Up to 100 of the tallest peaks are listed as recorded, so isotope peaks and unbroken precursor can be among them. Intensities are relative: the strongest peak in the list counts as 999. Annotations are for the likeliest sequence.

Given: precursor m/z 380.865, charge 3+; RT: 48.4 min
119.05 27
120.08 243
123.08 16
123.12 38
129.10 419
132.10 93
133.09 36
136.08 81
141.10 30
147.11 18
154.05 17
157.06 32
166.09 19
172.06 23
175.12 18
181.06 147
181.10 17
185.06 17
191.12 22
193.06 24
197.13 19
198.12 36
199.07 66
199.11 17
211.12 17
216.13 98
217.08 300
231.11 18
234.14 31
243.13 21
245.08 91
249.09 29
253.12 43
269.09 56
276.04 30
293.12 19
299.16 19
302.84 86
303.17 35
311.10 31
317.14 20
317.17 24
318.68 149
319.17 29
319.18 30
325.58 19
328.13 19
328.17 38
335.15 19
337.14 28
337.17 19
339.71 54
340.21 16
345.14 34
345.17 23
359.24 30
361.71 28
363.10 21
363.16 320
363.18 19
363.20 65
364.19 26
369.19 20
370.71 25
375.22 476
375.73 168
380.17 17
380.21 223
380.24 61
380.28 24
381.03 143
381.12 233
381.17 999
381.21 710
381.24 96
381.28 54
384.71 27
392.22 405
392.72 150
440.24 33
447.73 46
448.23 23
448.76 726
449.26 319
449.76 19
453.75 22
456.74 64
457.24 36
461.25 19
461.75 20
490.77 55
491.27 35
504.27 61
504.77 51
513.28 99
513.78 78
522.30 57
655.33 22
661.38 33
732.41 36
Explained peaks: Imm-F = 120.08 | y1 = 132.10 | Imm-Y = 136.08 | a2 = 217.08 | b2 = 245.08 | y5++ = 339.71 | y5++ 13C = 340.21 | y3 = 359.24 | y6++ = 375.22 | y6++ 13C = 375.73 | y7-NH3++ = 440.24 | y7++ = 448.76 | y7++ 13C = 449.26 | y7++ 13C2 = 449.76 | y8-H2O++ = 504.27 | y8-H2O++ 13C = 504.77 | y8++ = 513.28 | y8++ 13C = 513.78 | y4 = 522.30 | y5-NH3 = 661.38 | y6-NH3 = 732.41
Peptide call: DEFARYARL
Assignment confidence: 99%
Modified residues: none; Calculated mass: 1139.5724 Da; Organism: Homo sapiens

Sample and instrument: Taxonomy: Homo sapiens. The sample: strain: LP-1; material: cell line MHC class I immunopeptides; extract: 20% acetonitrile C18 elution. No protease digestion was performed before the peptides were measured. The mass spectrometer used was Q Exactive, with HCD as the fragmentation method.